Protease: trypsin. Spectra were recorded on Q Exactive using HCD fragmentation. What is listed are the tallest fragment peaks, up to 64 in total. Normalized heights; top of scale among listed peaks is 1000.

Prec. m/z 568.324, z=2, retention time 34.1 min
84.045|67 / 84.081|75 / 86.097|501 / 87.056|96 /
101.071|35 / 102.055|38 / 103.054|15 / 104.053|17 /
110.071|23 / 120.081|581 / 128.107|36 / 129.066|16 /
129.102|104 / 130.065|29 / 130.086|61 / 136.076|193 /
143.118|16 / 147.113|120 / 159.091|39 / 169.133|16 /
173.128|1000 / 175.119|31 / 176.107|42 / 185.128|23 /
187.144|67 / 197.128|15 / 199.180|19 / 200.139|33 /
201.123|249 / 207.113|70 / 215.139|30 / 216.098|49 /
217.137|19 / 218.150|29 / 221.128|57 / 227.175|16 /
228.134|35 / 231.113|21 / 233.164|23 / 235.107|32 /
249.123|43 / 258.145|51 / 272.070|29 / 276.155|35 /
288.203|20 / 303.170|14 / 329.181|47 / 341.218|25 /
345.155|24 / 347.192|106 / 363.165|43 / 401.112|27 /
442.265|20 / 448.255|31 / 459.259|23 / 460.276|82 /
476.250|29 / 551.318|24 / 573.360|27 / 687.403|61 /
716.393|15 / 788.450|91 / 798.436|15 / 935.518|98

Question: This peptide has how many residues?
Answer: 10 residues in total.

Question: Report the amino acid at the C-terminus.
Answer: It is lysine (K).

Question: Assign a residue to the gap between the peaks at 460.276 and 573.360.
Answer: With a residue mass of 113.084, leucine or isoleucine (L/I) matches the gap of 113.084.

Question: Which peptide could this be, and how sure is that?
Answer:
#1 SLFTNILAEK | 0.99

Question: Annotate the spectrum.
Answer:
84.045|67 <Imm-E-H2O> / 84.081|75 <Imm-K-NH3> / 86.097|501 <Imm-L/I> / 87.056|96 <Imm-N> /
101.071|35 <n/a> / 102.055|38 <Imm-E> / 103.054|15 <n/a> / 104.053|17 <n/a> /
110.071|23 <n/a> / 120.081|581 <Imm-F> / 128.107|36 <n/a> / 129.066|16 <n/a> /
129.102|104 <y1-H2O> / 130.065|29 <n/a> / 130.086|61 <y1-NH3> / 136.076|193 <n/a> /
143.118|16 <n/a> / 147.113|120 <y1> / 159.091|39 <n/a> / 169.133|16 <n/a> /
173.128|1000 <a2> / 175.119|31 <n/a> / 176.107|42 <n/a> / 185.128|23 <int. LA> /
187.144|67 <n/a> / 197.128|15 <n/a> / 199.180|19 <int. IL-CO> / 200.139|33 <int. NI-CO> /
201.123|249 <b2> / 207.113|70 <n/a> / 215.139|30 <n/a> / 216.098|49 <int. TN> /
217.137|19 <n/a> / 218.150|29 <n/a> / 221.128|57 <int. FT-CO> / 227.175|16 <int. IL> /
228.134|35 <int. NI> / 231.113|21 <int. FT-H2O> / 233.164|23 <n/a> / 235.107|32 <n/a> /
249.123|43 <int. FT> / 258.145|51 <y2-H2O> / 272.070|29 <n/a> / 276.155|35 <y2> /
288.203|20 <n/a> / 303.170|14 <n/a> / 329.181|47 <y3-H2O> / 341.218|25 <int. NIL> /
345.155|24 <int. FTN-H2O> / 347.192|106 <y3> / 363.165|43 <int. FTN> / 401.112|27 <n/a> /
442.265|20 <y4-H2O> / 448.255|31 <n/a> / 459.259|23 <y8-H2O++> / 460.276|82 <y4> /
476.250|29 <int. LFTN> / 551.318|24 <n/a> / 573.360|27 <y5> / 687.403|61 <y6> /
716.393|15 <n/a> / 788.450|91 <y7> / 798.436|15 <n/a> / 935.518|98 <y8>

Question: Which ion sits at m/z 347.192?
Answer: At m/z 347.192: y3, corresponding to the last 3 residues (AEK), charge 1+.

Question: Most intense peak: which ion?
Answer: The ion a2 gives the peak at m/z 173.128; it corresponds to the first 2 residues (SL), charge 1+, minus CO.

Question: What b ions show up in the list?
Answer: b2.